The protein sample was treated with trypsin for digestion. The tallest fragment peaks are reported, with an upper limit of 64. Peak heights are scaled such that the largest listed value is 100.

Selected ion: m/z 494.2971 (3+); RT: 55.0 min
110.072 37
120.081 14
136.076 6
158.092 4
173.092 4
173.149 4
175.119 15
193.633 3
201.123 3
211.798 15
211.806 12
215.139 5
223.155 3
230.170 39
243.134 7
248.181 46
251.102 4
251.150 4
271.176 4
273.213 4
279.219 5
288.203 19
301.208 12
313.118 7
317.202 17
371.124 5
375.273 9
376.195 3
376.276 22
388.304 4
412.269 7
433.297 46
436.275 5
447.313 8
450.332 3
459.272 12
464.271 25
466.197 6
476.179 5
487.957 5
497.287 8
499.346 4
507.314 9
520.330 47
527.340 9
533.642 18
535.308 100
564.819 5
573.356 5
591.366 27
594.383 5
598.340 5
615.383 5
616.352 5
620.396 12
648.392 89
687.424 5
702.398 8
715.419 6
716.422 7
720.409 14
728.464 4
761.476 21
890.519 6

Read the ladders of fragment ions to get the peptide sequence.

Precursor at m/z 494.2971 and 3+, hence neutral mass 1479.869 Da.

With water plus a proton (19.018) as the starting point, the y ladder from the C-terminus reads:
y1 376.276: +357.258 = K(+229.16)
y2 433.297: +57.021 = G
y3 520.330: +87.033 = S
y4 591.366: +71.036 = A
y5 720.409: +129.043 = E
Interval from the last y ion to the full peptide (MH+): 760.47 = a gap (residues unknown)

Take a proton (1.007) as the start and read the b series from the N-terminus:
b1 301.208: +300.201 = A with the terminal +229.16
b2 464.271: +163.063 = Y
b3 535.308: +71.037 = A
b4 648.392: +113.084 = L/I
b5 761.476: +113.084 = L/I
b6 890.519: +129.043 = E

Matched peptide: [TMT6plex]-AYAIIEASGK[TMT6plex]. Calculated mass: 1479.870 Da. Note that the steps do not separate L from I.

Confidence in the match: secure
Interpreted peaks: 376.276 y1 +K[TMT6plex], 433.297 y2 +G, 520.330 y3 +S, 591.366 y4 +A, 720.409 y5 +E, 301.208 b1 +[TMT6plex]-A, 464.271 b2 +Y, 535.308 b3 +A, 648.392 b4 +I, 761.476 b5 +I, 890.519 b6 +E, 573.356 y4-H2O, 702.398 y5-H2O, 273.213 a1, 436.275 a2, 507.314 a3, 620.396 a4, 215.139 int. IE-CO, 243.134 int. IE, 136.076 immonium Y, 230.170 intact tag